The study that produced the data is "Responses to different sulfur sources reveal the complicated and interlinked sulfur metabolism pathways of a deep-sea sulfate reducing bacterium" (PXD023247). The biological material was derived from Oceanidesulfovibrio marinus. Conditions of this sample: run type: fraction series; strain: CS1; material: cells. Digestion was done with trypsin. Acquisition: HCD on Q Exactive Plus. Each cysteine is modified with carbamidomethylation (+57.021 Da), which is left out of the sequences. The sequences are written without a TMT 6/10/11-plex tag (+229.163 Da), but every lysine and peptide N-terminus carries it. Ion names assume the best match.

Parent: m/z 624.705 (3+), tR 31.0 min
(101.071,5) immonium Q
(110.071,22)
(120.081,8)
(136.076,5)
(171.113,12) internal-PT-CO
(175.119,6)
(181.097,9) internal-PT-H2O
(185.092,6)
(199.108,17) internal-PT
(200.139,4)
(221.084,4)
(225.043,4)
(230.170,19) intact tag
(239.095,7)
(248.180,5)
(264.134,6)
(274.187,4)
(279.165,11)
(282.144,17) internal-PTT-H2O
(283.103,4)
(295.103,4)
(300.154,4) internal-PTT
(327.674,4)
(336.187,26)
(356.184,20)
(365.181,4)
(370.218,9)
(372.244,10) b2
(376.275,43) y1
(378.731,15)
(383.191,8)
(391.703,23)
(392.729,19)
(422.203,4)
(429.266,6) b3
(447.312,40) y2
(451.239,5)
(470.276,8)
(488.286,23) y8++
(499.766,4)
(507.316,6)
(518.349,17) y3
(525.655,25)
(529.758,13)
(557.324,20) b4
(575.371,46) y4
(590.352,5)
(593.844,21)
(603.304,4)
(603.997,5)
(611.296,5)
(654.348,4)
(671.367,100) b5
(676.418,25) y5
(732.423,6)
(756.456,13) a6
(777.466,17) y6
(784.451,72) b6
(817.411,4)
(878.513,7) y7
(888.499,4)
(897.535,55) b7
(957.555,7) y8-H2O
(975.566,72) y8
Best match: AAGQNIIPTTTGAAK (99%)
Molecular formula: C76[13C]8H144N20[15N]2O25
Monoisotopic mass: 1871.0882 Da
Bonds covered: 13 of 14
Source protein: Glyceraldehyde-3-phosphate dehydrogenase (gap, A0A6P1ZJK8)
Location: 203-217
Taxon: Oceanidesulfovibrio marinus
Order taken from the database: A1-A2